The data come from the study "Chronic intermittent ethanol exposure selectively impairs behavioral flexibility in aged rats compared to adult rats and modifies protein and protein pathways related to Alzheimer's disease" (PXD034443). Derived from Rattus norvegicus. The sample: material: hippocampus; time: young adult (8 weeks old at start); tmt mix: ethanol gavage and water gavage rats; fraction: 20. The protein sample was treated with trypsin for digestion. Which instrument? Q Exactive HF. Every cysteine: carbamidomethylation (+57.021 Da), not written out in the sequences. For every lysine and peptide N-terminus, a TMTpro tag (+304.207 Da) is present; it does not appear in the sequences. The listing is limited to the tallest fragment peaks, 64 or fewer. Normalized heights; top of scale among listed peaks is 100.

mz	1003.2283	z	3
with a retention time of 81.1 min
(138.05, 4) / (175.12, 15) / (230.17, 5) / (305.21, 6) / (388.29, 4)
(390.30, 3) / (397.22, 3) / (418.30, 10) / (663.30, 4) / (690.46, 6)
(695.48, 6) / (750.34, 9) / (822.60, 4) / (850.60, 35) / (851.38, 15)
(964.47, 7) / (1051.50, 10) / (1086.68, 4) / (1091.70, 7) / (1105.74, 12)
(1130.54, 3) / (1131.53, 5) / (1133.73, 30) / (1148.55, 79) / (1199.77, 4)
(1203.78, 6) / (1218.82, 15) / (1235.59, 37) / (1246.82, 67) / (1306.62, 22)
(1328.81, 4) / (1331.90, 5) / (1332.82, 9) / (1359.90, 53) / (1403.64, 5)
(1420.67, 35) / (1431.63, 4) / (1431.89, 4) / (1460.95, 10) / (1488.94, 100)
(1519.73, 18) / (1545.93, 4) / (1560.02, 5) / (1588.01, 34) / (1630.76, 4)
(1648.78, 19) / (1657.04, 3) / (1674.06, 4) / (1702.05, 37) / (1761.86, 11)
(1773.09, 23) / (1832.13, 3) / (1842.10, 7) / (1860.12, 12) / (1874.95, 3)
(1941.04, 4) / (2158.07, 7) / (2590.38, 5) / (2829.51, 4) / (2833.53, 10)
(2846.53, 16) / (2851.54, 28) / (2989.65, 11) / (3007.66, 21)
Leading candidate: LKPWLIEVNASPSLTSSTANDR
P(correct): 0.99
Modifications: only the fixed ones
Calculated monoisotopic mass: 3006.6635 Da
Precursor mass error: -0.2 ppm
Share of listed intensity explained: 85%
Observed mass: 3006.663 Da
Annotation:
* 1488.94 = b7
* 1148.55 = y11
* 1246.82 = b5
* 1359.90 = b6
* 1235.59 = y12
* 1702.05 = b9
* 850.60 = b2
* 1420.67 = y14
* 1588.01 = b8
* 1133.73 = b4
* 1773.09 = b10
* 1306.62 = y13
* 3007.66 = p
* 1648.78 = y16
* 1519.73 = y15
* 1218.82 = a5
* 175.12 = y1
* 851.38 = y8
* 1105.74 = a4
* 1860.12 = b11
* 1761.86 = y17
* 1051.50 = y10
* 418.30 = b1
* 1460.95 = a7
* 750.34 = y7
* 1842.10 = b11-H2O
* 2158.07 = y20
* 964.47 = y9
* 305.21 = cleaved tag
* 1331.90 = a6
* 2590.38 = y21
* 1560.02 = a8
* 1131.53 = y11-NH3
* 1403.64 = y14-NH3
* 1630.76 = y16-H2O
* 1674.06 = a9
* 663.30 = y6
* 822.60 = a2
* 1130.54 = y11-H2O
* 1832.13 = a11
* 1874.95 = y18
* 390.30 = a1
* 397.22 = int. PWL